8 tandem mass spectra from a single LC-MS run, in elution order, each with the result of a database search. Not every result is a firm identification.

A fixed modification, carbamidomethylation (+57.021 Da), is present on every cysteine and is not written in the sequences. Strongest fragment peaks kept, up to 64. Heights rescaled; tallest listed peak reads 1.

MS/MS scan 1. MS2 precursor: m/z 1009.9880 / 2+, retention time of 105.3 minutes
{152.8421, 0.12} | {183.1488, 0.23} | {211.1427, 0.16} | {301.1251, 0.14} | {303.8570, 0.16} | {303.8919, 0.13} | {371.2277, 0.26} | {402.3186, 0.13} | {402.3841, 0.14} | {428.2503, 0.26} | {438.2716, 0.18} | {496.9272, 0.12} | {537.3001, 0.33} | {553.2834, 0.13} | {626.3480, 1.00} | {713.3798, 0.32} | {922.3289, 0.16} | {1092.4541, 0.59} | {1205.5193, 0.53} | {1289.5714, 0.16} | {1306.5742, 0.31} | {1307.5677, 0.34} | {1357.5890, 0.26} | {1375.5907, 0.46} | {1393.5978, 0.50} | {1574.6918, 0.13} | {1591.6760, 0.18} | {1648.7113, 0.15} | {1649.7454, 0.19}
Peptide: YHGEQFCGLLTSPTGPLAA
Certainty: very likely, 90%
Other candidates: -
Calculated mass: 2017.9568 Da; Source protein: Mucin-2 (Fcgbp, E9Q9C6); Termini: one end was not made by the enzyme; Order not fixed by the main ion series: Y1-H2, G3-C7, G8-L9, P13-T14, P16-A19
Fragment matches:
183.1488  internal PL-CO
211.1427  internal PL
301.1251  b2
371.2277  y4
428.2503  y5
537.3001  internal PTGPLA
626.3480  y7
713.3798  y8
922.3289  b7
1092.4541  b9
1205.5193  b10
1289.5714  b11-NH3
1306.5742  b11
1307.5677  b11 13C
1375.5907  b12-H2O
1393.5978  b12
1574.6918  b14-NH3
1648.7113  b15

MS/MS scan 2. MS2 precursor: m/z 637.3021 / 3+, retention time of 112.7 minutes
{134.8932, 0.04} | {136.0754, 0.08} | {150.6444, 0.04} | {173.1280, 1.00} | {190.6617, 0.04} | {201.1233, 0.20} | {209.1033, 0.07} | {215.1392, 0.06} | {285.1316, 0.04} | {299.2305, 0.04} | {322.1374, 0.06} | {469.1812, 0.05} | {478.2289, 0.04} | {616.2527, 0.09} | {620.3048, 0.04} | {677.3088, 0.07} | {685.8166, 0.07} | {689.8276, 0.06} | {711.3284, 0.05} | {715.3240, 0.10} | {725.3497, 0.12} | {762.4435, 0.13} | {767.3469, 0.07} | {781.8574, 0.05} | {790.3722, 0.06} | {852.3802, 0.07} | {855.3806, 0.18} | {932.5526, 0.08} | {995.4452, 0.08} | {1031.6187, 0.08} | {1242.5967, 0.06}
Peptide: SIMEAHFVHFNKEYGT
Certainty: very likely, 90%
Other candidates: -
Calculated mass: 1908.8829 Da; Termini: one end was not made by the enzyme; Order not fixed by the main ion series: S1-I2, M3-E4, H6-V8, H9-F10, N11-T16
Fragment matches:
136.0754  imm. Y
173.1280  a2
201.1233  b2
209.1033  internal AH
285.1316  internal HF
322.1374  y3-H2O
469.1812  internal MEAH
478.2289  internal KEYG
689.8276  y11 2+
711.3284  y6
725.3497  y12 2+
855.3806  y14 2+
995.4452  y8

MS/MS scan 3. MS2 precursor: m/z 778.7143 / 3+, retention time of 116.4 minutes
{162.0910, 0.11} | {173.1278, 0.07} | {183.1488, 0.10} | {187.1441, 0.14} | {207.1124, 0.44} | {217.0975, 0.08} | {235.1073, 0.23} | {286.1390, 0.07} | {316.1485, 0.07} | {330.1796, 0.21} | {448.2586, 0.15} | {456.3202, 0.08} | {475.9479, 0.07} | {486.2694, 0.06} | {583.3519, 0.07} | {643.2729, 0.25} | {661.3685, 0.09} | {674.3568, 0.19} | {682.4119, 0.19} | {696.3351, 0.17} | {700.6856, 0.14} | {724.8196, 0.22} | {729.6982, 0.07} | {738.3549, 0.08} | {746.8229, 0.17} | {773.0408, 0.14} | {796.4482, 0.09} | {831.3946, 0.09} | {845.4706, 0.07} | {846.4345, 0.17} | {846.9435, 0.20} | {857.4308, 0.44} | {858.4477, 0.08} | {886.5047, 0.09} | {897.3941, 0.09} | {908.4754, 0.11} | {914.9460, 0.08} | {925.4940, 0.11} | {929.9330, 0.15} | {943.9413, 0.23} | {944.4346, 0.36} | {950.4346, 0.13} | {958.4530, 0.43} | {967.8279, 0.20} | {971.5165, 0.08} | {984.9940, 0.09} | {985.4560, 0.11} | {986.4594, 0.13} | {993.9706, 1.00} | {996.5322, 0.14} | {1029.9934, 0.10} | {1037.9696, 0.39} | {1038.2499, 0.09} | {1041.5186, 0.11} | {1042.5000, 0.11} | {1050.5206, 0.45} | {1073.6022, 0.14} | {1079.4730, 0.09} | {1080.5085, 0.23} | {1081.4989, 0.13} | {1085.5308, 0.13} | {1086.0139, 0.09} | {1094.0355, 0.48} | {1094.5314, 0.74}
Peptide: FSIASDYRLEEDVLPEMGIK with a sodium ion in place of a proton (+21.982 Da) (unlocalised)
Certainty: very likely, 90%
Other candidates: -
Source protein: Serine (or cysteine) peptidase inhibitor, clade A, member 3K (Serpina3k, A0A0R4J0I1)
Fragment matches:
207.1124  a2
217.0975  b2-H2O
235.1073  b2
330.1796  b3-H2O
448.2586  y4
643.2729  b6
674.3568  y6
700.6856  y18 3+
724.8196  b12 2+
773.0408  parent-NH3 3+
846.4345  y14 2+
846.9435  y14 2+ 13C
886.5047  y8
914.9460  y15 2+
943.9413  b16 2+
944.4346  b8-H2O
958.4530  y16 2+
985.4560  y17-NH3 2+
993.9706  y17 2+
1037.9696  b18 2+
1041.5186  y18-H2O 2+
1050.5206  y18 2+
1086.0139  b19-NH3 2+
1094.0355  y19 2+
1094.5314  b19 2+

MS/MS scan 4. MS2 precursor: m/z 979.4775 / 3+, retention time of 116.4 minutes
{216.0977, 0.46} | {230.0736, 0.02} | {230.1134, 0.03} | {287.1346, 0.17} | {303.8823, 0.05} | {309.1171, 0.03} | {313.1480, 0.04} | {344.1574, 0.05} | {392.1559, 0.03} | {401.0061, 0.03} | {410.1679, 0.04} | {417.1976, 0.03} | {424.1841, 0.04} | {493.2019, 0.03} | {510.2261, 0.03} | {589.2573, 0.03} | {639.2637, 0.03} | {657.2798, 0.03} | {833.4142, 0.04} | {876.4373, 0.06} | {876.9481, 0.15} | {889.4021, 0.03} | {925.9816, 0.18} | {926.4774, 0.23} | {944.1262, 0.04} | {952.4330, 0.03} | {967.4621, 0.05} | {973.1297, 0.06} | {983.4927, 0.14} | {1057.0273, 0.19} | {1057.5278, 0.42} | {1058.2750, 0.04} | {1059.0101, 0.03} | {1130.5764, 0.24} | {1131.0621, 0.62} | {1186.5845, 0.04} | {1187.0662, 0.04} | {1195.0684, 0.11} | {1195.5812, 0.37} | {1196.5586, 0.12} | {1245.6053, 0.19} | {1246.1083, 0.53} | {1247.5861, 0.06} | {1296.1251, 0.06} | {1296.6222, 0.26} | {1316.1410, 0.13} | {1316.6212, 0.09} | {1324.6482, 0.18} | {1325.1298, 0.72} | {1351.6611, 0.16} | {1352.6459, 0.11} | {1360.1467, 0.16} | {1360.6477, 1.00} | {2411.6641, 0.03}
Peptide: SQAGTTEFFDVSNELFQCTGVSVVRR at M+2
Certainty: likely, 80%
Other candidates: SQAGTTEFFDVSN(deam)ELFQCTGVSVVRR at M+1 (long shot, 5%); something unlisted (long shot, 15%)
Fragment matches for the first candidate:
216.0977  b2
230.1134  internal AGT
287.1346  b3
344.1574  b4
410.1679  internal FFD
424.1841  internal EFF
657.2798  b7-H2O
876.4373  y15 2+
925.9816  y16 2+
926.4774  y16 2+ 13C
973.1297  parent-NH3 3+
983.4927  y17 2+
1057.0273  y18 2+
1057.5278  y18 2+ 13C
1130.5764  y19 2+
1186.5845  y20-NH3 2+
1195.0684  y20 2+
1245.6053  y21 2+
1246.1083  y21 2+ 13C
1296.1251  y22 2+
1296.6222  y22 2+ 13C
1316.1410  y23-NH3 2+
1324.6482  y23 2+
1351.6611  y24-NH3 2+
1360.1467  y24 2+
1360.6477  y24 2+ 13C

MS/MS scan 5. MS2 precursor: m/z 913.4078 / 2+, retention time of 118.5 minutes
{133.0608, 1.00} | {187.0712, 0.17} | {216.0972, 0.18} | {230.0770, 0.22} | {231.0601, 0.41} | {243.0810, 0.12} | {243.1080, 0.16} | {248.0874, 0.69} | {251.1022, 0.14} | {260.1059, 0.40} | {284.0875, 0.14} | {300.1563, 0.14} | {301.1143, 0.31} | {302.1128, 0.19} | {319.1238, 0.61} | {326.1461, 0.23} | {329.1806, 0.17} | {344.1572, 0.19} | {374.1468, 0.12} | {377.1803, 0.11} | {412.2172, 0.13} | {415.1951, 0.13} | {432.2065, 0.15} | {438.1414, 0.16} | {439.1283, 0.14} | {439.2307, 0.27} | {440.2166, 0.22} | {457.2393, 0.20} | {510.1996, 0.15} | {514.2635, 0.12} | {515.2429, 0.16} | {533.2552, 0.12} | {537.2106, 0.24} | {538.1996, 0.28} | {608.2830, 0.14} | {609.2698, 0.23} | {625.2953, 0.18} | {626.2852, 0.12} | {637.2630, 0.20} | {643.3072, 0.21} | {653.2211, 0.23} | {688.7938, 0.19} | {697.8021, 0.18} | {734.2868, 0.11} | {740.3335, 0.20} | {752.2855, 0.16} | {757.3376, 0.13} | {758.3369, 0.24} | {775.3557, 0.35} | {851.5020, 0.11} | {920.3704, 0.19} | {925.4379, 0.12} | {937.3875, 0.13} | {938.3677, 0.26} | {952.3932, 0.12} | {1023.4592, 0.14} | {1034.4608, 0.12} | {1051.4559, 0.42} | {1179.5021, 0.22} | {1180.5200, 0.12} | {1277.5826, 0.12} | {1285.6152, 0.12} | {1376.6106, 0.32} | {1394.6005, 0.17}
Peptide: VCN(deam)YVDWIQNTIADN
Certainty: long shot, 35%
Other candidates: something unlisted (likely, 65%)
Fragment matches:
133.0608  y1
187.0712  internal AD
216.0972  internal NT
230.0770  y2-H2O
231.0601  y2-NH3
243.1080  internal QN
248.0874  y2
260.1059  b2
300.1563  internal IAD
301.1143  y3-H2O
302.1128  internal DW
319.1238  y3
326.1461  internal QNT-H2O
329.1806  internal NTI
344.1572  internal QNT
415.1951  internal DWI
432.2065  y4
439.1283  internal CN(deam)Y
457.2393  internal IQNT
510.1996  a4
514.2635  internal VDWI
515.2429  y5-H2O
533.2552  y5
538.1996  b4
609.2698  a5
637.2630  b5
734.2868  b6-H2O
752.2855  b6
757.3376  y7-H2O
758.3369  y7-NH3
775.3557  y7
938.3677  b7
1023.4592  a8
1051.4559  b8
1179.5021  b9
1394.6005  b11

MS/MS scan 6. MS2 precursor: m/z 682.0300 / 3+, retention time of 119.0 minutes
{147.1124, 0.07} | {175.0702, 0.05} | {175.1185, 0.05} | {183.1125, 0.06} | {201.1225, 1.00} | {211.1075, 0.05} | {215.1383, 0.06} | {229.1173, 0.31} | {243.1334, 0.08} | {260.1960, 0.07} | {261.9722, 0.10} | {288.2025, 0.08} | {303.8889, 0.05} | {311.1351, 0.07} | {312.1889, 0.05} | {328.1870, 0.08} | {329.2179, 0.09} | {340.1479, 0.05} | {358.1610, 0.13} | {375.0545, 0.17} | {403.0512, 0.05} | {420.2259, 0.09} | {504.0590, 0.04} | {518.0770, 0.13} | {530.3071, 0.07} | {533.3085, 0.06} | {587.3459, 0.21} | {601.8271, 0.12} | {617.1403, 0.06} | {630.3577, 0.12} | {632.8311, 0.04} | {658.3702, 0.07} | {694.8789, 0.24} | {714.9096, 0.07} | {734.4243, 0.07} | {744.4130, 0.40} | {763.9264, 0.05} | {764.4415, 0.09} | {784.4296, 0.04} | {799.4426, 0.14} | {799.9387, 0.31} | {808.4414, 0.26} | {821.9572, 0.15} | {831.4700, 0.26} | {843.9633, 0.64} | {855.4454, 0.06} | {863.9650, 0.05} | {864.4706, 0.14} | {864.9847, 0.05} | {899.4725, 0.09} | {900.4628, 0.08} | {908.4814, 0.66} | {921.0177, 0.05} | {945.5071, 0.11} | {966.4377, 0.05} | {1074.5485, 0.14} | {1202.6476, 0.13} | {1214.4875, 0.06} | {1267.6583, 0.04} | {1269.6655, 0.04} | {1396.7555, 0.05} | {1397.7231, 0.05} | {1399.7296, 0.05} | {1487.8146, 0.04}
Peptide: DLEAQVESLRQELLCLK
Certainty: near certain, 99%
Other candidates: -
Calculated mass: 2043.0670 Da; Source protein: Keratin, type I cuticular Ha3-II (Krt33b, Q61897); Termini: one end was not made by the enzyme; Order not fixed by the main ion series: D1-L2, S8-L13
Fragment matches:
147.1124  y1
201.1225  a2
211.1075  b2-H2O
215.1383  internal LE-CO
229.1173  b2
243.1334  internal LE
260.1960  y2
340.1479  b3-H2O
358.1610  b3
420.2259  y3
533.3085  y4
630.3577  y10 2+
694.8789  y11 2+
744.4130  y12 2+
799.4426  y13-H2O 2+
808.4414  y13 2+
843.9633  y14 2+
899.4725  y15-H2O 2+
908.4814  y15 2+
1487.8146  y12

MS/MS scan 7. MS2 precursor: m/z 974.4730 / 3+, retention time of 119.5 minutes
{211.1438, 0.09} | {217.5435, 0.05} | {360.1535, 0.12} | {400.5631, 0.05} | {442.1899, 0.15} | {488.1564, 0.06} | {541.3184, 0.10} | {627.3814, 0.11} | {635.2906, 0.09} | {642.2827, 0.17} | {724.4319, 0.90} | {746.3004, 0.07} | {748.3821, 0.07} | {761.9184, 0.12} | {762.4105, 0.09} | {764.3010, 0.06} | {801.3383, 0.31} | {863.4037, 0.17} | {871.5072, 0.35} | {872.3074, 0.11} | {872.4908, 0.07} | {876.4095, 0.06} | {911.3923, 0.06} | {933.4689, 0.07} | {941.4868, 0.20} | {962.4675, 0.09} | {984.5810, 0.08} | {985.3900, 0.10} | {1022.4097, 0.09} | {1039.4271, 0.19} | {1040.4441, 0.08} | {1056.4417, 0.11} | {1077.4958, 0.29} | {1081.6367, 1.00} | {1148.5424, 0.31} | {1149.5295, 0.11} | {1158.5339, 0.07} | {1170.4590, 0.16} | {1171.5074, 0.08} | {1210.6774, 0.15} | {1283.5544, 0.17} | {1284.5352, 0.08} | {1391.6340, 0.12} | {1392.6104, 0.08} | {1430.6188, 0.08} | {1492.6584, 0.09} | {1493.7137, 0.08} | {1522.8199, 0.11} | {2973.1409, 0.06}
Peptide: LYNEDEFQPFDPSQEPIFPPELIR at M+1
Certainty: very likely, 90%
Other candidates: -
Calculated mass: 2919.3967 Da; Source protein: Aldehyde oxidase 4 (Aox4, Q3TYQ9); Order not fixed by the main ion series: L1-E6, F7-Q8, P9-F10, P12-Q14, P20-R24
Fragment matches:
211.1438  internal PI
360.1535  internal PFD
442.1899  internal PSQE
488.1564  internal NEDE
541.3184  y9 2+
627.3814  y5
724.4319  y6
746.3004  b6-H2O
761.9184  y13 2+
764.3010  b6
871.5072  y7
941.4868  y16 2+
984.5810  y8
1022.4097  b8-NH3
1039.4271  b8
1081.6367  y9
1210.6774  y10
1283.5544  b10
1522.8199  y13

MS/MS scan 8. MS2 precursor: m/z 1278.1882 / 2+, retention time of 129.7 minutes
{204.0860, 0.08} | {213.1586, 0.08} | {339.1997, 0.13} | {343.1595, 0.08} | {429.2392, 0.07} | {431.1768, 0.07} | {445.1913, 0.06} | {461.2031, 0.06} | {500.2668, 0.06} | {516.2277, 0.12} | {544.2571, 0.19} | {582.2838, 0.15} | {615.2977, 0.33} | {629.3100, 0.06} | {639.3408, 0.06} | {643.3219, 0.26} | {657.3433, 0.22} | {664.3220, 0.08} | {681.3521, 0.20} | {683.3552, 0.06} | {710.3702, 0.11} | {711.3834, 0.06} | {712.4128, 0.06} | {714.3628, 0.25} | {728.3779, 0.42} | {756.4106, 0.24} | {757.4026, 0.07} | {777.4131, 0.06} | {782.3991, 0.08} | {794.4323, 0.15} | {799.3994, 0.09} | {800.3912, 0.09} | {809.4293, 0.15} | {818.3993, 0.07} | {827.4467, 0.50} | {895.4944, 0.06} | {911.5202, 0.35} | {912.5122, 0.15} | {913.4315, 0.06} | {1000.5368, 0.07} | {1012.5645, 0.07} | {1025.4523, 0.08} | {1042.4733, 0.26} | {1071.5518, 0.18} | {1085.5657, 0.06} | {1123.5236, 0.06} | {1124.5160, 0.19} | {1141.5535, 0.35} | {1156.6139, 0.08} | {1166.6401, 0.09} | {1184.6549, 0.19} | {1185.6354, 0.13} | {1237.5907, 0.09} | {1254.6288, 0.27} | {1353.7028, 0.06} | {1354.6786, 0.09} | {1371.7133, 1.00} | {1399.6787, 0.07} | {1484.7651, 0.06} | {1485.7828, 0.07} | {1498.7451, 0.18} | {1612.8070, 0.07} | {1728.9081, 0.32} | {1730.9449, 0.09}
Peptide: VLVDTDIAPFIPDFTPLQNEVLV
Certainty: very likely, 90%
Other candidates: -
Calculated mass: 2554.3571 Da; Source protein: Protein LEG1 homolog (Leg1, Q8C6C9); Termini: one end was not made by the enzyme; Order not fixed by the main ion series: V1-L2, V3-D6, P9-F10, P12-F14, P16-V23
Fragment matches:
213.1586  b2
339.1997  internal PLQ
343.1595  internal NEV
431.1768  internal VDTD
445.1913  internal DTDI
461.2031  internal PDFT
582.2838  internal PLQNE
643.3219  b6
681.3521  internal PLQNEV
756.4106  b7
809.4293  b8-H2O
827.4467  b8
911.5202  y8
1012.5645  y9
1071.5518  b10
1166.6401  b11-H2O
1184.6549  b11
1353.7028  y12-H2O
1354.6786  y12-NH3
1371.7133  y12
1728.9081  y15

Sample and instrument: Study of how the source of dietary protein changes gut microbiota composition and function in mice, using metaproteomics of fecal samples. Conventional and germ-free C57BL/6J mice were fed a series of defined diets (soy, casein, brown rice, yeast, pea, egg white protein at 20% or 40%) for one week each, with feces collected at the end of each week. Sample conditions: strain: C57BL/6J; material: feces; treatment: 20% casein protein diet. Proteolysis: trypsin. Setup: Q Exactive HF, HCD.